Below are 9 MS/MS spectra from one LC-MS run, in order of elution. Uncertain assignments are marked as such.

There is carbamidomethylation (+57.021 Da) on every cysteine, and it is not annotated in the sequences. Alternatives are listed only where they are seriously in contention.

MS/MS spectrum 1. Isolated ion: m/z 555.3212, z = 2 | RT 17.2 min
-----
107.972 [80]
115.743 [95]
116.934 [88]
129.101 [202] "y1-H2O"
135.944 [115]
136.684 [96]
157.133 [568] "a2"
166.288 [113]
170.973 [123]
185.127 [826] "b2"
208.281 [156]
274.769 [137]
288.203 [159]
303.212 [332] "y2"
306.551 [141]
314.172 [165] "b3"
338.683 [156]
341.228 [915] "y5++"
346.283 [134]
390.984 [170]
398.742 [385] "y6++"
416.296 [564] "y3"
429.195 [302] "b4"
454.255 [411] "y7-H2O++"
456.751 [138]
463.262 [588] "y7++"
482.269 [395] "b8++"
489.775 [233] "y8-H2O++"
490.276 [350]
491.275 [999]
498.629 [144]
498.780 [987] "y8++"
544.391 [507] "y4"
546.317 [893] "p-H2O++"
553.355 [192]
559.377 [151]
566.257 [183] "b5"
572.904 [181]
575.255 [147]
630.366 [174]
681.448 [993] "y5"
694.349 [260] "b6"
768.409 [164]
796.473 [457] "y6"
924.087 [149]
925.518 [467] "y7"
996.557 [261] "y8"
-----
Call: LAEDHKIRK
P(correct): 0.99
Next best: -
Bond coverage: 8 of 8
From protein: Small ribosomal subunit protein uS3 (rpsC, A5FMZ4)
Position in protein: 32-40
Taxon: Flavobacterium johnsoniae
Order not shown by the fragments: none

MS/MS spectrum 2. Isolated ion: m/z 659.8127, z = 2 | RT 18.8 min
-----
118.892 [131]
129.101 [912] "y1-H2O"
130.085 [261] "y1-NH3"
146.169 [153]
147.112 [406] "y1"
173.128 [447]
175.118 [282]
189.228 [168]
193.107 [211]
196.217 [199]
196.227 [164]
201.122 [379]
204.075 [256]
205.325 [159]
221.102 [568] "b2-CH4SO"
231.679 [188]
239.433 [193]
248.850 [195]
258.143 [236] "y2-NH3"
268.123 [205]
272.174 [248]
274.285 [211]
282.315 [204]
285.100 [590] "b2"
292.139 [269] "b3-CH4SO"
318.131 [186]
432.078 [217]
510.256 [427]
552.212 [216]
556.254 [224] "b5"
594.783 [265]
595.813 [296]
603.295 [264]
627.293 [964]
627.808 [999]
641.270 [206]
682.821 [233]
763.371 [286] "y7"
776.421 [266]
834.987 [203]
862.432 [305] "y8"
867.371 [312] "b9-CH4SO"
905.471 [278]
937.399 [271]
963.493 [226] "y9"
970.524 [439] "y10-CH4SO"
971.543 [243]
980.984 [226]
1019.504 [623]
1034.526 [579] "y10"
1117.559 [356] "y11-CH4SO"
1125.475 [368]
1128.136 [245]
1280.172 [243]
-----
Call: HM(ox)ATVGGNM(ox)LQK
P(correct): 0.90
Next best: -
Bond coverage: 5 of 11
From protein: Molybdopterin dehydrogenase, FAD-binding (Fjoh_4201, A5FC65)
Position in protein: 104-115
Taxon: Flavobacterium johnsoniae
Order not shown by the fragments: H1-M2, G6-Q11

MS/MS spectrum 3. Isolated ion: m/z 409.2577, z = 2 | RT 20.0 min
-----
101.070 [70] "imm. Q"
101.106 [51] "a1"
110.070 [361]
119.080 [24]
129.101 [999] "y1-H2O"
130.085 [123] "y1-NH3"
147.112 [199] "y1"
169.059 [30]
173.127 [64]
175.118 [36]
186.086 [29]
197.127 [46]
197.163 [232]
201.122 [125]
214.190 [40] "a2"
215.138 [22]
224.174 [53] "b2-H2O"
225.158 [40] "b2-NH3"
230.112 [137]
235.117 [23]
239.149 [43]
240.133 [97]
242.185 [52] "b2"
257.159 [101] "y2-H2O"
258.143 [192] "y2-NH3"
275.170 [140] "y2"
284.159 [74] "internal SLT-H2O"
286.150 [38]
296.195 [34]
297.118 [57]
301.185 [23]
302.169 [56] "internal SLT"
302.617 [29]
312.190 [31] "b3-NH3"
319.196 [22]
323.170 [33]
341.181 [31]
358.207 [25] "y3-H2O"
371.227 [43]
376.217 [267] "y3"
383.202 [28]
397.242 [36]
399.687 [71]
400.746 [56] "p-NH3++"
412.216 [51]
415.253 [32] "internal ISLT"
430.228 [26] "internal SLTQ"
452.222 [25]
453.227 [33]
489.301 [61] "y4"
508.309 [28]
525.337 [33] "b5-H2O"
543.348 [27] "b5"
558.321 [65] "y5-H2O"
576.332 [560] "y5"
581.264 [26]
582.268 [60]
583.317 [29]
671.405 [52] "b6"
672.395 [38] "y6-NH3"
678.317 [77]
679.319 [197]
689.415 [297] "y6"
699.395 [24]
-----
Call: KISLTQK
P(correct): 0.99
Next best: -
Bond coverage: 6 of 6
From protein: Coproporphyrinogen-III oxidase (Fjoh_2542, A5FGU6)
Position in protein: 2-8
Taxon: Flavobacterium johnsoniae
Order not shown by the fragments: none

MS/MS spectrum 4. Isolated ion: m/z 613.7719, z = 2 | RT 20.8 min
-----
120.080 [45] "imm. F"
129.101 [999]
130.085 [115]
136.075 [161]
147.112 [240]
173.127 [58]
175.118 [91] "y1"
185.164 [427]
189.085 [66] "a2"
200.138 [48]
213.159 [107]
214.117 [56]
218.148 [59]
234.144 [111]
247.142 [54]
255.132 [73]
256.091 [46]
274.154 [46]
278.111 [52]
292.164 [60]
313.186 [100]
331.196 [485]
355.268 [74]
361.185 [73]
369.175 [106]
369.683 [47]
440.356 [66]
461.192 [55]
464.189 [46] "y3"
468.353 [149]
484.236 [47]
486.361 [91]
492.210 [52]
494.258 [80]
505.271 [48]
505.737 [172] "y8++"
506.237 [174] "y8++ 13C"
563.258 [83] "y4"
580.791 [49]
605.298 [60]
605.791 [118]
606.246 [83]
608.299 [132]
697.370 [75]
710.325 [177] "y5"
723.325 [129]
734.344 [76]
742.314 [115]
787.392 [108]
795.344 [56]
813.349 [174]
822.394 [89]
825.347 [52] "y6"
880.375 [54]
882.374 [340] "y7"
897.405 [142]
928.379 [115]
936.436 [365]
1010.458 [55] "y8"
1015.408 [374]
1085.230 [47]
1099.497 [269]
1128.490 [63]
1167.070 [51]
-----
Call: SEKGDFVECR
P(correct): 0.90
Next best: -
Bond coverage: 7 of 9
From protein: Small ribosomal subunit biogenesis GTPase RsgA (rsgA, A5FML2)
Position in protein: 17-26
Taxon: Flavobacterium johnsoniae
Order not shown by the fragments: S1-E2, E8-C9
Likely also present: KYNVDNYPSK/2 at m/z 614.30, with y1 147.112, y2 234.144, b2 292.164, y3 331.196, y4 494.258, b4 505.271, y5 608.299, y6 723.325, b6 734.344, y7 822.394, b7 897.405, y8 936.436, y9 1099.497

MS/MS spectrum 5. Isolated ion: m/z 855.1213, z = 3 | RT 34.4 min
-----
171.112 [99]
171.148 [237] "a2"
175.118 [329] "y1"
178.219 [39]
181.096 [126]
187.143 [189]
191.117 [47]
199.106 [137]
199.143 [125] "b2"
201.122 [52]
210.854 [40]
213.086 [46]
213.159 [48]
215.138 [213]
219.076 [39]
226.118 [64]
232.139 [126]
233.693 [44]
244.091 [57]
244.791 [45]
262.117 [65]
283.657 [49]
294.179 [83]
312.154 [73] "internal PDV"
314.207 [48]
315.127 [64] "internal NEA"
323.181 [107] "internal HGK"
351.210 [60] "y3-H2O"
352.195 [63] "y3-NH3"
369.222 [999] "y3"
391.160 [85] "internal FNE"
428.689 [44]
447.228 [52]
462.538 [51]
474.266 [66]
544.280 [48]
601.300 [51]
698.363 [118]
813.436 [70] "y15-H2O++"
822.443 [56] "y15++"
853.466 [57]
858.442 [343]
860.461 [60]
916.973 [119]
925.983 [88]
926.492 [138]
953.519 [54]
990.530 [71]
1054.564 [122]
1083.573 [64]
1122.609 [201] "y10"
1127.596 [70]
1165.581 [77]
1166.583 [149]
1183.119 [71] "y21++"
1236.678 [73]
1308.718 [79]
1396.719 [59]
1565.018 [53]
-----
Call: VVFNEAFIAQHGKPDVIITDPPR
P(correct): 0.60
Next best: none of these (0.40)

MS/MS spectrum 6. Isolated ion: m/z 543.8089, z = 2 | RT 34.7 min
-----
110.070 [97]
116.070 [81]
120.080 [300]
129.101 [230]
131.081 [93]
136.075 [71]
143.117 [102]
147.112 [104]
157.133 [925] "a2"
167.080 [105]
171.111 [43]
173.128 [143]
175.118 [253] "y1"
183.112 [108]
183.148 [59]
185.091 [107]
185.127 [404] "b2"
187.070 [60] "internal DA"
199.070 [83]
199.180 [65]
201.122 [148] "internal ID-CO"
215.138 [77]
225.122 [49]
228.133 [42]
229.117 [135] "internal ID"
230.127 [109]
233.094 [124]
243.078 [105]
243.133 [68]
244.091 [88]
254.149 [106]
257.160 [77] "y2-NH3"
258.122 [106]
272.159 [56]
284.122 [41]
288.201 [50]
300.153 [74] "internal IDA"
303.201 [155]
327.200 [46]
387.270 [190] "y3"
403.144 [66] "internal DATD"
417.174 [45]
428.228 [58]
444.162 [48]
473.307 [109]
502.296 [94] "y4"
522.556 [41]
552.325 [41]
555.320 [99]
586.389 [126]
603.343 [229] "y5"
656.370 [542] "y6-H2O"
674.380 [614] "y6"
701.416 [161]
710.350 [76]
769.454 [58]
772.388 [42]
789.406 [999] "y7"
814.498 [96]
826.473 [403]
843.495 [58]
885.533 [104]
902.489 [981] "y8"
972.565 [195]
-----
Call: AIIDATDIVR
P(correct): 0.99
Next best: -
Bond coverage: 7 of 9
From protein: 3-oxoacyl-[acyl-carrier-protein] synthase 1 (Fjoh_1106, A5FKY0)
Position in protein: 112-121
Taxon: Flavobacterium johnsoniae
Order not shown by the fragments: A1-I2, I8-V9

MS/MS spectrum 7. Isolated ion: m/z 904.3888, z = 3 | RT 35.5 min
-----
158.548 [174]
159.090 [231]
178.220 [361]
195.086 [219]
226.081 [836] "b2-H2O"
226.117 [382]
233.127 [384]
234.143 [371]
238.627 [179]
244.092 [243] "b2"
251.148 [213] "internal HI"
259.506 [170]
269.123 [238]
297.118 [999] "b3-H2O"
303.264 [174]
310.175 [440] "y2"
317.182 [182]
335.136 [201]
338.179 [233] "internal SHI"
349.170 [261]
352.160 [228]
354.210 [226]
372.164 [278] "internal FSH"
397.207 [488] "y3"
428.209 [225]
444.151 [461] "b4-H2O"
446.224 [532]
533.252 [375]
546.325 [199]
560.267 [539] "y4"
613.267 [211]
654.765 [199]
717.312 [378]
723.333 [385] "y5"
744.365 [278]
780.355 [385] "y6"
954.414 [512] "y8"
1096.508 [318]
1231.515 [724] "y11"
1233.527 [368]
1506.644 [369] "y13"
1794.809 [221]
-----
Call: ENAM(ox)STAFSHIFQGGYSSGYYSYK
P(correct): 0.90
Next best: -
Bond coverage: 9 of 23
From protein: Peptidase family M3 Oligopeptidase A (Fjoh_0429, A5FMU9)
Position in protein: 588-611
Taxon: Flavobacterium johnsoniae
Order not shown by the fragments: E1-N2, A3-I11, F12-Q13, G14-Y16, Y23-K24

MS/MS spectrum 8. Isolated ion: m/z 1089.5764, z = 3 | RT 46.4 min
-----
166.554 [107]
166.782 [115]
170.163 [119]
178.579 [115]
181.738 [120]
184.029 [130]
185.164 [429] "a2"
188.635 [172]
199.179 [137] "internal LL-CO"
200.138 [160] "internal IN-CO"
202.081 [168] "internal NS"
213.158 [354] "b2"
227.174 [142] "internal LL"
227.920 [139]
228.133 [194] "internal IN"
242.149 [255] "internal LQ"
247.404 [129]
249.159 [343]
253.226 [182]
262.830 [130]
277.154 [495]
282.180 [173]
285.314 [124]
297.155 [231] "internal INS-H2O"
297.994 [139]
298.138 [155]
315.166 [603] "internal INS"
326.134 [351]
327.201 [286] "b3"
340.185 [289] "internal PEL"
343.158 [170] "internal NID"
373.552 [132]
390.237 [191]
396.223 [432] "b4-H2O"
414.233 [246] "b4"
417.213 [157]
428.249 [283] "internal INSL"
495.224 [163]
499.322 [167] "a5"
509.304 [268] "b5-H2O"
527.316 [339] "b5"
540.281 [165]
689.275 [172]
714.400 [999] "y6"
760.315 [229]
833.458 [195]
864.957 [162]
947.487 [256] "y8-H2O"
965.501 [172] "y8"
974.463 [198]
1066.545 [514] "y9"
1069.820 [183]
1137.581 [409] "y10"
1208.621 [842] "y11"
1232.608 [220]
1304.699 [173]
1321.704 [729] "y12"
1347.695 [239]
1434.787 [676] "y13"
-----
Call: VINSLLQNIDSFSSSNILIAATNHPELLDK
P(correct): 0.90
Next best: -
Bond coverage: 11 of 29
From protein: AAA ATPase, central domain protein (Fjoh_3059, A5FFF0)
Position in protein: 204-233
Taxon: Flavobacterium johnsoniae
Order not shown by the fragments: V1-I2, L6-I17, N23-H24, P25-K30

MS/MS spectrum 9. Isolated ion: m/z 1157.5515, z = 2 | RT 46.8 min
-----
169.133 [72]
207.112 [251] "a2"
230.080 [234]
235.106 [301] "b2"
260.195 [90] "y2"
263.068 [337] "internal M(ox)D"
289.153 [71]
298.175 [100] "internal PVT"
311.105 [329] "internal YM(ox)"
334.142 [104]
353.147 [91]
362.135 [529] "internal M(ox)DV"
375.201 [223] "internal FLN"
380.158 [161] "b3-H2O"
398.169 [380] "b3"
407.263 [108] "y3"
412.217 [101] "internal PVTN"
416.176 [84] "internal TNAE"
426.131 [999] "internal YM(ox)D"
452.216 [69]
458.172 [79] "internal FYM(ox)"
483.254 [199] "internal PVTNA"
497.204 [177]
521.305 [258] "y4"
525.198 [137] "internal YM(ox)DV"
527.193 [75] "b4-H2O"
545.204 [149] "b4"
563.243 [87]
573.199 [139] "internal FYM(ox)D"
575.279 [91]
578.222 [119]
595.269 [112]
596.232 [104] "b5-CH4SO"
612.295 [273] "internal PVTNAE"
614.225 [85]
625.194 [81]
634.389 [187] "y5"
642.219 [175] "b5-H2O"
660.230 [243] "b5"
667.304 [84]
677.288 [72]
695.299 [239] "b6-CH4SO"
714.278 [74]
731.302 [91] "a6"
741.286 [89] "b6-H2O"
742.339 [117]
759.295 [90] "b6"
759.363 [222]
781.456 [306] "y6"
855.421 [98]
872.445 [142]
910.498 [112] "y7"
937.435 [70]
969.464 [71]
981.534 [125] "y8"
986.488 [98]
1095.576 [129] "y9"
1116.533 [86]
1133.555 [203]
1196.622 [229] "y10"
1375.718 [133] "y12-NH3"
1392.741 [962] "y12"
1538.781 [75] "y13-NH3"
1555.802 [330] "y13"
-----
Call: SFYM(ox)DVYPVTNAEFLNFIK
P(correct): 0.99
Next best: -
Bond coverage: 15 of 18
From protein: Sulfatase-modifying factor enzyme-like domain-containing protein (Fjoh_2417, A5FH73)
Position in protein: 49-67
Taxon: Flavobacterium johnsoniae
Order not shown by the fragments: S1-F2, P8-V9, I18-K19

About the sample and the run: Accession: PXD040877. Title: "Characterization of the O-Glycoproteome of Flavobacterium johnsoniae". The material is from Flavobacterium johnsoniae UW101. Cells fractionated into membrane, soluble and culture fluid; SDS-PAGE, 12 gel bands excised, in-gel trypsin digestion; label-free LC-MS/MS on Orbitrap Fusion Lumos. Digestion of the proteins employed trypsin. For these measurements the instrument was Orbitrap Fusion Lumos.